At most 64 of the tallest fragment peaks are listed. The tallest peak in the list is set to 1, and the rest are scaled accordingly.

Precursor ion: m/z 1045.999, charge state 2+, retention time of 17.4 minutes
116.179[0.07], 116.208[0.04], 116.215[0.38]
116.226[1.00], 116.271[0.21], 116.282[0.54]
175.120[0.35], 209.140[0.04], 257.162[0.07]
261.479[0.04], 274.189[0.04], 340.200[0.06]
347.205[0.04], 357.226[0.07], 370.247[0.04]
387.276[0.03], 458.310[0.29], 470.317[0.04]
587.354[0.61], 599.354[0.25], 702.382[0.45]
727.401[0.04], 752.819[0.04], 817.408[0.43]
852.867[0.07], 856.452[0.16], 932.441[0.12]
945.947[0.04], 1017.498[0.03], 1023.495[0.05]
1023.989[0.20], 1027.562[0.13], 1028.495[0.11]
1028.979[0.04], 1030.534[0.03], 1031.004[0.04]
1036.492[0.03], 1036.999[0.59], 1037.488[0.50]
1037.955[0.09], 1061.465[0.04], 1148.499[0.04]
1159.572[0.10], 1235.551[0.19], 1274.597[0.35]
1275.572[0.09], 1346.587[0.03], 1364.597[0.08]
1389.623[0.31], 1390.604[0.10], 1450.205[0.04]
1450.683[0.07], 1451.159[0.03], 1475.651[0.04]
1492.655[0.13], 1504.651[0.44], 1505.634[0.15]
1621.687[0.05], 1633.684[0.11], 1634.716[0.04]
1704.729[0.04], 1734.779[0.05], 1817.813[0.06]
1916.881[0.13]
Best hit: VTRIEQESSEDDDEALVR
Reliability: 0.99
Other candidates: none in contention
Chemical formula: C84H139N25O37
Theoretical neutral mass: 2089.9764 Da
Intensity explained: 64%
Bonds covered: 16 of 17
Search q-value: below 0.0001
Protein's organism: Nitratidesulfovibrio vulgaris
Precursor neutral mass: 2089.983 Da
Assigned peaks: 175.120 (y1); 274.189 (y2); 387.276 (y3); 458.310 (y4); 587.354 (y5); 702.382 (y6); 817.408 (y7); 932.441 (y8); 1061.465 (y9); 1148.499 (y10); 1235.551 (y11); 1364.597 (y12); 1492.655 (y13); 1621.687 (y14); 1734.779 (y15); 945.947 (y16(2+)); 357.226 (b3); 470.317 (b4); 599.354 (b5); 727.401 (b6); 856.452 (b7); 1030.534 (b9); 1159.572 (b10); 1274.597 (b11); 1389.623 (b12); 1504.651 (b13); 752.819 (b13(2+)); 1633.684 (b14); 1704.729 (b15); 852.867 (b15(2+)); 1817.813 (b16); 1916.881 (b17); 257.162 (y2-NH3); 370.247 (y3-NH3); 1346.587 (y12-H2O); 340.200 (b3-NH3); 1036.999 (precursor-H2O(2+)); 1037.488 (precursor-NH3(2+))

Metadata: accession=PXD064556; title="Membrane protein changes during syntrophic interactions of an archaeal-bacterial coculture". The study's record names Nitratidesulfovibrio vulgaris str. Hildenborough and Methanococcus maripaludis S2. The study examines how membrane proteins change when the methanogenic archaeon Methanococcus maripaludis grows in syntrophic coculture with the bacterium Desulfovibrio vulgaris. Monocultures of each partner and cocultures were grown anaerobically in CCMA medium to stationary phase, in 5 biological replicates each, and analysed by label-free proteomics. Sample conditions: material: whole cells; medium: CCMA medium, anaerobic, 37 °C; time: stationary phase. Protease: trypsin. Peptides were fragmented with HCD and the spectra were recorded on Orbitrap Exploris 480.